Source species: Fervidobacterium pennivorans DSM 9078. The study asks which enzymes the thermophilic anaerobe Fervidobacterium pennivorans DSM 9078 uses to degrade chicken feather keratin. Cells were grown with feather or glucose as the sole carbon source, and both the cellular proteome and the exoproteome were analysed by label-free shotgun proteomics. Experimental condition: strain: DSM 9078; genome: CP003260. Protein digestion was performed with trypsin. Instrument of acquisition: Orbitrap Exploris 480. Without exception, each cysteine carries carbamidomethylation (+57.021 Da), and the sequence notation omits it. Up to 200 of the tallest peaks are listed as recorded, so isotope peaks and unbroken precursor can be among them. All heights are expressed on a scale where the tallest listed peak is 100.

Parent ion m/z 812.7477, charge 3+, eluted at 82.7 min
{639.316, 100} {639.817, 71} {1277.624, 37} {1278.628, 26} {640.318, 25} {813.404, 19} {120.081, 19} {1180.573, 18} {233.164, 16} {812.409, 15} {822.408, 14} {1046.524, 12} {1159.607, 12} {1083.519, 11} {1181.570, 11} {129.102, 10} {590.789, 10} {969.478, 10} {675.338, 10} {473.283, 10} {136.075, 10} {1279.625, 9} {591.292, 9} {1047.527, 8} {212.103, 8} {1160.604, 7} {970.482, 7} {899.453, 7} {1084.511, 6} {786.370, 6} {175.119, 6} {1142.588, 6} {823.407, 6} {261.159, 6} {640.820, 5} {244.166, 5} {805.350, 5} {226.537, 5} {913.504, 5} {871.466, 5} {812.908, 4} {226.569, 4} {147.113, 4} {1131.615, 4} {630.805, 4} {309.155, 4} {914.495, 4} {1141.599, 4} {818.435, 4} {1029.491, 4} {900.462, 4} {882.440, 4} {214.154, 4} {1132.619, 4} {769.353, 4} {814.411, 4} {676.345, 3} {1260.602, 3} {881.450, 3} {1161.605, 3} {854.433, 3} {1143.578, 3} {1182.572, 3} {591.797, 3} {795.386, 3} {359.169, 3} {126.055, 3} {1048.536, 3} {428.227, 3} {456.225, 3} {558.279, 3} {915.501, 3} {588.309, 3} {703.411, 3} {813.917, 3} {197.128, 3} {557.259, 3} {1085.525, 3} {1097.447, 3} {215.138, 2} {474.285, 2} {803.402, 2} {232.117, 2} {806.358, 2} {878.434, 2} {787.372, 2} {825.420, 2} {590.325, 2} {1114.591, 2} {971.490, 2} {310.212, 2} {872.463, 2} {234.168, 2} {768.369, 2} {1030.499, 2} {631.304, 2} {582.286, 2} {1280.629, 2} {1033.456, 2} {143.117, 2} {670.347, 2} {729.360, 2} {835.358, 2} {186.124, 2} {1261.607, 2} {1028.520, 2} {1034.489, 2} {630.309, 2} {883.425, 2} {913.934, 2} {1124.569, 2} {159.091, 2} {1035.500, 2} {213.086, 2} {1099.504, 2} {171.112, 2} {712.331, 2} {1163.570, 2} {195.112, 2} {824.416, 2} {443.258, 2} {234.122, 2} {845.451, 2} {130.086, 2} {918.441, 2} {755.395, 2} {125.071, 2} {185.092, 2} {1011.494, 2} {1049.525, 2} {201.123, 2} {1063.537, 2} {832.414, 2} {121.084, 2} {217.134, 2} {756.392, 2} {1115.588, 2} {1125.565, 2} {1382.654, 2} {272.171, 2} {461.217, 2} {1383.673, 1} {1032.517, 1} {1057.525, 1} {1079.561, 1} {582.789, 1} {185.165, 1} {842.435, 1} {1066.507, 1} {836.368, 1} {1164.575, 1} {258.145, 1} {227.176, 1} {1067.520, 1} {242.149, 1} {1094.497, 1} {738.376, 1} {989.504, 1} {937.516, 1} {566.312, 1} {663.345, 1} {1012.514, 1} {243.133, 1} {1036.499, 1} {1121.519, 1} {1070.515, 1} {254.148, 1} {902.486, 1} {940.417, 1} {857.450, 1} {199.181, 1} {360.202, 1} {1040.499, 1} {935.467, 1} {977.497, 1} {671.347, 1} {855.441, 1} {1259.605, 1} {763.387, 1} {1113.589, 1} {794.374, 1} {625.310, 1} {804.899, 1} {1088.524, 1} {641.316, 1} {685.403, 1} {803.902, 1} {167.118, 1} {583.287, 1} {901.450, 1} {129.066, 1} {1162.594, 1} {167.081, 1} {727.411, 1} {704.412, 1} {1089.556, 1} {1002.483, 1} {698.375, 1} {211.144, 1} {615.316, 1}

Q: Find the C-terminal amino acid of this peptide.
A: Arginine, i.e. R.

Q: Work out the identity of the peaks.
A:
| m/z | ion |
|---|---|
| 120.08 | imm F |
| 121.08 | imm F M+1 |
| 143.12 | internal IG-CO |
| 167.12 | internal PP-CO |
| 171.11 | internal IG |
| 175.12 | y1 |
| 186.12 | internal GK |
| 195.11 | internal PP |
| 211.14 | internal IP |
| 212.10 | internal PN |
| 233.16 | a2 |
| 234.17 | a2 M+1 |
| 258.15 | internal IGS |
| 261.16 | b2 |
| 309.16 | internal PPN |
| 359.17 | internal PNF |
| 360.20 | y3 |
| 456.23 | internal PPNF |
| 473.28 | y4 |
| 474.29 | y4 M+1 |
| 588.31 | y5 |
| 590.33 | b6 |
| 590.79 | y10++ |
| 591.29 | y10++ M+1 |
| 591.80 | y10++ M+2 |
| 630.31 | y11-H2O++ |
| 630.81 | y11-NH3++ |
| 631.30 | y11-NH3++ M+1 |
| 639.32 | y11++ |
| 639.82 | y11++ M+1 |
| 640.32 | y11++ M+2 |
| 640.82 | y11++ M+3 |
| 675.34 | y6 |
| 676.35 | y6 M+1 |
| 685.40 | b7-H2O |
| 703.41 | b7 |
| 704.41 | b7 M+1 |
| 818.44 | b8 |
| 822.41 | y7 |
| 823.41 | y7 M+1 |
| 824.42 | y7 M+2 |
| 857.45 | b9-H2O |
| 881.45 | b17++ |
| 969.48 | y8 |
| 970.48 | y8 M+1 |
| 971.49 | y8 M+2 |
| 989.50 | b10 |
| 1028.52 | b11-H2O |
| 1029.49 | b11-NH3 |
| 1030.50 | b11-NH3 M+1 |
| 1046.52 | b11 |
| 1047.53 | b11 M+1 |
| 1048.54 | b11 M+2 |
| 1083.52 | y9 |
| 1131.62 | a12 |
| 1132.62 | a12 M+1 |
| 1141.60 | b12-H2O |
| 1142.59 | b12-NH3 |
| 1159.61 | b12 |
| 1160.60 | b12 M+1 |
| 1161.61 | b12 M+2 |
| 1180.57 | y10 |
| 1181.57 | y10 M+1 |
| 1182.57 | y10 M+2 |
| 1259.61 | y11-H2O |
| 1260.60 | y11-NH3 |
| 1261.61 | y11-NH3 M+1 |
| 1277.62 | y11 |
| 1278.63 | y11 M+1 |
| 1279.63 | y11 M+2 |
| 1280.63 | y11 M+3 |

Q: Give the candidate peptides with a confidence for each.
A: FIGSGKLDGNGIPPNFFSDINAR
Confidence: high, 99%

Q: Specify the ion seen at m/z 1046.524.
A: For m/z 1046.524, the assignment is b11: the first 11 residues (FIGSGKLDGNG), charge 1+.

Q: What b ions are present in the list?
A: b2, b6, b7, b8, b10, b11, b12 and b17.